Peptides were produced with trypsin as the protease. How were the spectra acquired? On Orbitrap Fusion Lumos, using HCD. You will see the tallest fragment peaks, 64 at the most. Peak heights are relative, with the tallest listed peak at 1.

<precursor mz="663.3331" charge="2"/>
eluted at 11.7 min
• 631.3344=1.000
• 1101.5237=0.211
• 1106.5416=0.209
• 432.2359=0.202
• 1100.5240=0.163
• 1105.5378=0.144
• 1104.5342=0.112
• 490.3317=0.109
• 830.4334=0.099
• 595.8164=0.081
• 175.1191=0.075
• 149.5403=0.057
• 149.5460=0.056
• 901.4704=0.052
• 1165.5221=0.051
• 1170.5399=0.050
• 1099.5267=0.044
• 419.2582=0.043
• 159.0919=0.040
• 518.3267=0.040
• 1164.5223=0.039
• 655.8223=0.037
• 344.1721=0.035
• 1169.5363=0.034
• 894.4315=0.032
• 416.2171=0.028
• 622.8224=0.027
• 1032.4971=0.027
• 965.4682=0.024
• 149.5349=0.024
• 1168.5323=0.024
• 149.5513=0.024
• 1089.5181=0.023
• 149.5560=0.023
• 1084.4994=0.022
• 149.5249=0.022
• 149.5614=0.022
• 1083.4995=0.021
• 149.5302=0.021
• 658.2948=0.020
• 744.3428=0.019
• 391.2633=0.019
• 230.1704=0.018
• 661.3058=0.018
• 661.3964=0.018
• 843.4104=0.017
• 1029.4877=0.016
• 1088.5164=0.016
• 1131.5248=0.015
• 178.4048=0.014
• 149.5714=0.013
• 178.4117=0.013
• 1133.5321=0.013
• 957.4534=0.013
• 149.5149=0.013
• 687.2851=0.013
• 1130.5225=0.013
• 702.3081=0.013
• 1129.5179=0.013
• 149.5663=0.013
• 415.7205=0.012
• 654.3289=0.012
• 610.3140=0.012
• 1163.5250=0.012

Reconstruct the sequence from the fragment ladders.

The precursor appears at m/z 663.3331 with charge 2+; its neutral mass is 1324.652 Da.

We read the y series from the C-terminus, starting from water plus a proton (19.018):
y1 175.1191: +156.1013 = R
y3 432.2359: +257.1168 = a gap, perhaps A + W, or E + Q
y5 661.3058: +229.0699 = a gap, perhaps D + N
Step from the last y ion to MH+: 664.35 = an open gap

b series (read from the N-terminus; start 1.007, a proton):
b1 419.2582: +418.2509 = N with the terminal +304.21
b2 518.3267: +99.0685 = V
b ion 894.4315: +376.1048 = an open gap
b ion 965.4682: +71.0367 = A
Going from the last b ion to the whole peptide (MH+ minus water): 342.18 = a gap, perhaps R + W

b 518.3267 plus y 661.3058 differs from the neutral mass plus two protons by 147.03 = M(+15.99)
b 965.4682 plus y 175.1191 differs from the neutral mass plus two protons by 186.08 = W

Result: [+304.2071]-NVM[+15.9949]<gap 229.0699>AWR, incomplete where a mass is shown.

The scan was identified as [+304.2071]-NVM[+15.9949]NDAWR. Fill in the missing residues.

Gap 229.0699 -> ND (229.070)
Peptide mass: 1324.652 Da (calculated).

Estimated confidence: 99%
Ion assignments: [(159.0919, "immonium W"), (175.1191, "y1+"), (344.1721, "y2-NH3+"), (391.2633, "a1+"), (419.2582, "b1+"), (432.2359, "y3+"), (490.3317, "a2+"), (518.3267, "b2+"), (631.3344, "p-CH4SO++"), (654.3289, "p-H2O++"), (661.3058, "y5+"), (744.3428, "y6-CH4SO+"), (830.4334, "b5-CH4SO+"), (843.4104, "y7-CH4SO+"), (894.4315, "b5+"), (901.4704, "b6-CH4SO+"), (965.4682, "b6+"), (1133.5321, "b7-H2O+")]